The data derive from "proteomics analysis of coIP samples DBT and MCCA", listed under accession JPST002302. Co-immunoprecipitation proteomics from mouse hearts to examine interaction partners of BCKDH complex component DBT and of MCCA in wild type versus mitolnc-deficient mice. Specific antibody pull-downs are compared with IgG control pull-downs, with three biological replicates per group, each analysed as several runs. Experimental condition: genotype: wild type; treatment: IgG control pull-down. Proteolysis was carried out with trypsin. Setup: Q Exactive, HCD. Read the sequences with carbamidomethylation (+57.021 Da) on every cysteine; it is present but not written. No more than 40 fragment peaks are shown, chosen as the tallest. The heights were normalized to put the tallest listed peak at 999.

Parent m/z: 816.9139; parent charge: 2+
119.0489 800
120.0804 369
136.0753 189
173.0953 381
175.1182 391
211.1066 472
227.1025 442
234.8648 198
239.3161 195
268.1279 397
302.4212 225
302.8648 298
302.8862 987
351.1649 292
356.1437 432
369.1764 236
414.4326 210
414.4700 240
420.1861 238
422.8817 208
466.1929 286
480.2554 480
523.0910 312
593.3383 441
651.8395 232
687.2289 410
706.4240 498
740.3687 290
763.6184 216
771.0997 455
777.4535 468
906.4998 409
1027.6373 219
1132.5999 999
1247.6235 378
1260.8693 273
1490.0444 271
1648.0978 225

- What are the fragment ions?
  y(10) = 1132.5999 | y(6) = 706.4240 | y(4) = 480.2554 | b(2)-NH3 = 211.1066 | y(7) = 777.4535 | y(5) = 593.3383 | internal PEE = 356.1437 | y(8) = 906.4998 | b(3)-NH3 = 268.1279 | y(1) = 175.1182 | y(11) = 1247.6235 | imm(F) = 120.0804 | b(4)-NH3 = 369.1764

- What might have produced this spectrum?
  LNGTDPEEAILSAFR (confidence 0.99)